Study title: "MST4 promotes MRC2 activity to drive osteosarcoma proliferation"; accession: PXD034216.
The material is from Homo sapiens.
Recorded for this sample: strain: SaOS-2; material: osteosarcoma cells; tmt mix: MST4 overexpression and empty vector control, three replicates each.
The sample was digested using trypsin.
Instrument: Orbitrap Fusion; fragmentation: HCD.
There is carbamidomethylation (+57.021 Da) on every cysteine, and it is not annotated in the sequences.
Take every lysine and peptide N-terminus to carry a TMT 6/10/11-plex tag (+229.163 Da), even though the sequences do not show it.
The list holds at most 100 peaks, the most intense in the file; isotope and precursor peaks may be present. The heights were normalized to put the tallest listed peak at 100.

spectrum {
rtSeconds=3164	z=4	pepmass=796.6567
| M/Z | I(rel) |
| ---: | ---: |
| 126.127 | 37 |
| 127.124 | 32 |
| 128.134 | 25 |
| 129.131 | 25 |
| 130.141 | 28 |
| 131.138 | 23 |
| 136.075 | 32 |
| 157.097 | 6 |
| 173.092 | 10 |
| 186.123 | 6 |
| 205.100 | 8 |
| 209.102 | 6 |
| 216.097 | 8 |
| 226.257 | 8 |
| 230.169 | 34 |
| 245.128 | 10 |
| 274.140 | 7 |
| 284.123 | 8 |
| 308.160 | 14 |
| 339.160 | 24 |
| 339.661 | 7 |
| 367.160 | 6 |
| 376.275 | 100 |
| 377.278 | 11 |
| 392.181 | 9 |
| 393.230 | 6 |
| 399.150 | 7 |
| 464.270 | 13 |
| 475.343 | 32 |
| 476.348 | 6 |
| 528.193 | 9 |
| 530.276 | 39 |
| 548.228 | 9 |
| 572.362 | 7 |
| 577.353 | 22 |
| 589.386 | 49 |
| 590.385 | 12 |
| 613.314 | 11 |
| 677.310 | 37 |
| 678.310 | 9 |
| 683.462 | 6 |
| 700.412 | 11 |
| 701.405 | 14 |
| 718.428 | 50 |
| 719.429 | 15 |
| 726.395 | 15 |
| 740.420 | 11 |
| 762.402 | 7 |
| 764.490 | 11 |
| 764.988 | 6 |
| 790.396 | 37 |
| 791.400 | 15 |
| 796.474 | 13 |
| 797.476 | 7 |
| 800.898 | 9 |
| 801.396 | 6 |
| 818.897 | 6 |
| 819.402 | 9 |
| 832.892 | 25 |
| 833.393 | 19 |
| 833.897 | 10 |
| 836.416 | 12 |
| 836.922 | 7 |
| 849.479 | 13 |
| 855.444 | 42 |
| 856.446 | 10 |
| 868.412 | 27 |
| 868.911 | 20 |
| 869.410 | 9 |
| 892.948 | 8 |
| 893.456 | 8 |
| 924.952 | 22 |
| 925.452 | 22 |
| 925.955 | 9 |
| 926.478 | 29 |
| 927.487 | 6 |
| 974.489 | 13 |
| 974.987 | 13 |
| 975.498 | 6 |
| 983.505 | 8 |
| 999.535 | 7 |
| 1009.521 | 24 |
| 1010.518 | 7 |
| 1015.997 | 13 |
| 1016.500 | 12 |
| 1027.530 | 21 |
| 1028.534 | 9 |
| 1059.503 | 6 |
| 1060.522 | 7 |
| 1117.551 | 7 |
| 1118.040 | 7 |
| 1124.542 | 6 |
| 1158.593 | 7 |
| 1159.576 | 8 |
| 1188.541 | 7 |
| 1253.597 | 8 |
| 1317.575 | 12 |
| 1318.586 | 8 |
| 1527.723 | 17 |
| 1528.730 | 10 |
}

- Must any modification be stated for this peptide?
  Yes, it is modified: oxidation on M4.

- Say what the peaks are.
  376.275: y1 +K; 475.343: y2 +V; 589.386: y3 +N; 718.428: y4 +E; 530.276: b3 +DGQ; 677.310: b4 +M[+15.9949]; 790.396: b5 +L; 1188.541: b9; 1317.575: b10 +E; 1527.723: b12 +PL; 832.892: b13^2 +H; 868.412: b14^2 +A; 924.952: b15^2 +L; 974.489: b16^2 +V; 1060.522: b18^2 +TA; 1117.551: b19^2 +N; 572.362: y3-NH3; 700.412: y4-H2O; 701.405: y4-NH3; 613.314: b4-CH4SO; 726.395: b5-CH4SO; 1124.542: b9-CH4SO; 1015.997: b17-H2O^2; 762.402: a5; 173.092: TA internal; 209.102: HA internal; 216.097: NT internal; 284.123: PGE internal; 399.150: PGED internal; 528.193: PGEDE internal; 230.169: intact tag; 126.127: reporter; 127.124: reporter; 128.134: reporter; 129.131: reporter; 130.141: reporter; 131.138: reporter; 377.278: y1 isotope; 476.348: y2 isotope; 590.385: y3 isotope; 678.310: b4 isotope; 719.429: y4 isotope; 791.400: b5 isotope; 833.393: b13^2 isotope; 833.897: b13^2 2nd isotope; 868.911: b14^2 isotope; 869.410: b14^2 2nd isotope; 925.452: b15^2 isotope; 925.955: b15^2 2nd isotope; 974.987: b16^2 isotope; 1016.500: b17-H2O^2 isotope; 1318.586: b10 isotope; 1528.730: b12 isotope

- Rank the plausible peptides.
  1. DGQM[+15.9949]LPGEDEPLHALVTANTMENVK | 0.99

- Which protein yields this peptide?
  Splicing factor 1 (SF1, Q15637), residues 192 to 216.

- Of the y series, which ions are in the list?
  y1, y2, y3 and y4.